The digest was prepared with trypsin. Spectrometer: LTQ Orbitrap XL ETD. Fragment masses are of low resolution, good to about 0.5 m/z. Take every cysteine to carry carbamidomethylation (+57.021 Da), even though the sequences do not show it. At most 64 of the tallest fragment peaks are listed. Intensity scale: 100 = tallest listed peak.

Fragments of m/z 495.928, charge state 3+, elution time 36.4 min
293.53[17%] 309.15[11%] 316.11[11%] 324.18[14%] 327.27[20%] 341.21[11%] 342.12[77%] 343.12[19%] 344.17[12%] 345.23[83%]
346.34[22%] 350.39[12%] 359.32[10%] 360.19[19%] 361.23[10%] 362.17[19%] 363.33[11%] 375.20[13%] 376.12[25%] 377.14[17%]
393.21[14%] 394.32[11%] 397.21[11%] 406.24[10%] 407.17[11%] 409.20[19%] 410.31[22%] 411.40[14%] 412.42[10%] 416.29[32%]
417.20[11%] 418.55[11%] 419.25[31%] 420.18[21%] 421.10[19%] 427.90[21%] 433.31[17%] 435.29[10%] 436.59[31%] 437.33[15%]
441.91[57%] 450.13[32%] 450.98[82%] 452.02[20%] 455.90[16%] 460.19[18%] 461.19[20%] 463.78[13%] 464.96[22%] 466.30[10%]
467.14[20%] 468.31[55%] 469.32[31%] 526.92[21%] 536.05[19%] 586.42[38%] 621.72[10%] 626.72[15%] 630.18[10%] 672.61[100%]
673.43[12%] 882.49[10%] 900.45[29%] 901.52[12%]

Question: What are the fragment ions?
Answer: 345.23: y3 +PTK; 416.29: y4 +A; 586.42: y6 +VA; 350.39: y7^2+ +L; 436.59: y9^2+ +GD; 672.61: y13^2+; 468.31: b5; 900.45: b9; 450.98: b9^2+; 536.05: b11^2+ +VA; 327.27: y3-18; 882.49: b9-18; 441.91: b9-18^2+; 417.20: y4 13C; 901.52: b9 13C

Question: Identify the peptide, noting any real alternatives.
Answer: AATSHFGDLVAAPTK
Confidence: 0.99
Competing matches: none found

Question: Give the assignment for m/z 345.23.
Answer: The m/z 345.23 peak is y3, meaning the last 3 residues (PTK), charge 1+.